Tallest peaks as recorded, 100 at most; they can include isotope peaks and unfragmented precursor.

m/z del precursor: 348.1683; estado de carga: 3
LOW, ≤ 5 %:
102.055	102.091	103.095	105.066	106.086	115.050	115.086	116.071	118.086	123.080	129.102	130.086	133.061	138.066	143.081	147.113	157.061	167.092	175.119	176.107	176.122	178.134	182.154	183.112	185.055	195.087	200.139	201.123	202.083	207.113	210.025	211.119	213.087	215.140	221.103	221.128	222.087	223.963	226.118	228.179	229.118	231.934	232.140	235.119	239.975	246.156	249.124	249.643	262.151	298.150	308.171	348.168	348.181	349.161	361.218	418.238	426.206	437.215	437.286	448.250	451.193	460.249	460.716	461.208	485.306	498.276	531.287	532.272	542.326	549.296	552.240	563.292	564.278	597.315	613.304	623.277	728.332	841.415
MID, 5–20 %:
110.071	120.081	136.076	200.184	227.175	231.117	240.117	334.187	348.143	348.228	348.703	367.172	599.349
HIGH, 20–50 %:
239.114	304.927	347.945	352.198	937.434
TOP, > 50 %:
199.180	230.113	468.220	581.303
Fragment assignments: 175.119: y(1) +R, 262.151: y(2) +S, 361.218: y(3) +V, 498.276: y(4) +H, 249.643: y(4) 2+, 613.304: y(5) +D, 728.332: y(6) +D, 841.415: y(7) +L, 202.083: b(2) +SN, 298.150: y(5)-H2O 2+, 185.055: b(2)-NH3, 348.168: precursor 3+, 110.071: immonium H, 176.122: y(1) iso1
Matches:
- SNLDDHVSR [90%]
Mods: none; Molecular formula: C41H67N15O17; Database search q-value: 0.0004; Source protein: Zinc finger CCCH domain-containing protein 25 isoform X1 (LOC104230328, A0A1U7WN77); Protein positions: 217-225

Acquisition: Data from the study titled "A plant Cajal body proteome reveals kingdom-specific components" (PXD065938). The biological source of the sample is Nicotiana benthamiana. Sample details: material: leaf nuclear fractions and isolated Cajal bodies; extract: fluorescence-activated sorted nuclei and particles, crosslink reversed; method: label-free, Orbitrap Exploris 480, top20 HCD; pooled peak list. Protein digestion was performed with trypsin. Multiply charged fragments may be listed at their singly charged m/z, since the data were charge-deconvoluted.